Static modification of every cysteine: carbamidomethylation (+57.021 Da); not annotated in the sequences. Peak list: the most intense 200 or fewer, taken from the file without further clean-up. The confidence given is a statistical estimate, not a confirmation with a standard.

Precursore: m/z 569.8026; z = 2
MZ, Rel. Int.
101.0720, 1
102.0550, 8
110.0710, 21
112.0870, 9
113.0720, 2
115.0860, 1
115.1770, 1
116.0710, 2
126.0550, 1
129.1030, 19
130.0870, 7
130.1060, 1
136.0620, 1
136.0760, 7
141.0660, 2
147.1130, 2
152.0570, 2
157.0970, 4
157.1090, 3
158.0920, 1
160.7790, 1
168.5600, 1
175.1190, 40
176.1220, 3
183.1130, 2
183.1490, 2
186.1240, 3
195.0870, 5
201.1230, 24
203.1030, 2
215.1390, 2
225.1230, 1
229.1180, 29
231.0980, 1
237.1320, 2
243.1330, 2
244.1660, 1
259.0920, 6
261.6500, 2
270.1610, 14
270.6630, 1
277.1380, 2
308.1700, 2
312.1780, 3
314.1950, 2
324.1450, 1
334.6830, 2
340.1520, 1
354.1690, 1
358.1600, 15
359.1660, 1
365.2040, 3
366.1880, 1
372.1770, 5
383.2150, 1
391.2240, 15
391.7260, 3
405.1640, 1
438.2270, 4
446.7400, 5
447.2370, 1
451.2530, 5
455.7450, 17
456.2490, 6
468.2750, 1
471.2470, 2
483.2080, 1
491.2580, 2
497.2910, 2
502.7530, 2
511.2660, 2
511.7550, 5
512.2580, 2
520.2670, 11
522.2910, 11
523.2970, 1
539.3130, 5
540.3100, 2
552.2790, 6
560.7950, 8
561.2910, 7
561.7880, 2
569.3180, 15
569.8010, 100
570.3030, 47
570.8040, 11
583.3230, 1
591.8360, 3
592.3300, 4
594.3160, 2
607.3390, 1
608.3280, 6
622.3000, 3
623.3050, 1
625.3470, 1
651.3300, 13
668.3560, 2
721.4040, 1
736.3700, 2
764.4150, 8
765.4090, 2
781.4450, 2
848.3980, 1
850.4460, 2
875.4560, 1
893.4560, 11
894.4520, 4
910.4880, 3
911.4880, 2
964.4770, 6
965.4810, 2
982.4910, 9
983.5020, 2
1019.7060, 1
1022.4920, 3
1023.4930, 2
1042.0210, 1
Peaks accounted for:
102.0550	imm E
110.0710	imm H
112.0870	imm R-NH3
157.1090	y1-H2O
158.0920	y1-NH3
175.1190	y1
176.1220	y1+i
201.1230	a2
215.1390	int. EL-CO
225.1230	int. EL-H2O
229.1180	b2
231.0980	int. EE-CO
243.1330	int. EL
259.0920	int. EE
261.6500	y4-NH3(2+)
270.1610	y4(2+)
270.6630	y4(2+)+i
314.1950	y2-NH3
334.6830	y5(2+)
340.1520	b3-H2O
358.1600	b3
359.1660	b3+i
365.2040	int. AHR
372.1770	int. EEL
391.2240	y6(2+)
391.7260	y6(2+)+i
446.7400	y7-H2O(2+)
451.2530	y3-NH3
455.7450	y7(2+)
456.2490	y7(2+)+i
468.2750	y3
471.2470	b4
511.2660	y8-H2O(2+)
511.7550	y8-NH3(2+)
512.2580	y8-NH3(2+)+i
520.2670	y8(2+)
522.2910	y4-NH3
523.2970	y4-NH3+i
539.3130	y4
560.7950	precursor-H2O(2+)
569.8010	precursor(2+)
570.3030	precursor(2+)+i
570.8040	precursor(2+)+2i
651.3300	y5-NH3
668.3560	y5
764.4150	y6-NH3
781.4450	y6
893.4560	y7-NH3
894.4520	y7-NH3+i
910.4880	y7
911.4880	y7+i
964.4770	b8
965.4810	b8+i
1022.4920	y8-NH3
1023.4930	y8-NH3+i
Possible sequences: {"VEELEAHRR": "high"}
Modified residues: none
Molecular formula: C47H79N17O16
Explained intensity: 74%
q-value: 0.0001

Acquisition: Organism: Neurospora crassa. Digestion protease: trypsin. Acquisition instrument: Q Exactive.